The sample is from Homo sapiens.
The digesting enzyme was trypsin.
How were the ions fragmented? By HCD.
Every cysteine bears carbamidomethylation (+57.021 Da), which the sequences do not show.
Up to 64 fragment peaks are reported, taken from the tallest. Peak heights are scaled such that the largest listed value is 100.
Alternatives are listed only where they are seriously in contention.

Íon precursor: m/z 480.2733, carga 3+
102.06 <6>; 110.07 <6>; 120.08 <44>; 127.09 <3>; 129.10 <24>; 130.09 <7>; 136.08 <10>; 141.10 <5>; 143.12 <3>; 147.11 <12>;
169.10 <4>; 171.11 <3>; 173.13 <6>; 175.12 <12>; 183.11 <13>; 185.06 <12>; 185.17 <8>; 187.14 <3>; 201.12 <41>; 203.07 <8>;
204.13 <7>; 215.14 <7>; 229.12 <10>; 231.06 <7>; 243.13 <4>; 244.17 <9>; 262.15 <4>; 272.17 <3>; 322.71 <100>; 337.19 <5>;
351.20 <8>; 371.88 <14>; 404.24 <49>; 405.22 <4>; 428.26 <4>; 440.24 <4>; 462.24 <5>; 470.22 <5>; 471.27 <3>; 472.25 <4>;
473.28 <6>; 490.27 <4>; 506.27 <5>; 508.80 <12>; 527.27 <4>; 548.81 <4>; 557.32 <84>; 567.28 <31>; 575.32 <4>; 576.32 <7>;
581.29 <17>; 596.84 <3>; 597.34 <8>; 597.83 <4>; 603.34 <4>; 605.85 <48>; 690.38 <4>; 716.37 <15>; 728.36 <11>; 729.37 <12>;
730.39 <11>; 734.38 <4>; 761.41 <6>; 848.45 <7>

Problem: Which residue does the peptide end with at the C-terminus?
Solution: Arginine, written R.

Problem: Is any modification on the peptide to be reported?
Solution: Nope.

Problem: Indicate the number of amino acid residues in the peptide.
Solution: 13 residues.

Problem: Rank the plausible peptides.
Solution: EVPPAVSDIRVTR (very high, 99%)

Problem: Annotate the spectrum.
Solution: a1+ 102.06, internal-PA-CO 141.10, internal-AV-CO 143.12, internal-PA 169.10, internal-AV 171.11, y1+ 175.12, internal-SD-H2O 185.06, a2+ 201.12, internal-SD 203.07, b2+ 229.12, y5++ 322.71, y10+++ 371.88, y11+++ 404.24, b4-H2O+ 405.22, internal-PAVSD 470.22, internal-SDIR 472.25, y8++ 473.28, y9++ 508.80, y10-NH3++ 548.81, y10++ 557.32, internal-PPAVSD 567.28, b6-H2O+ 575.32, y11-NH3++ 597.34, y11++ 605.85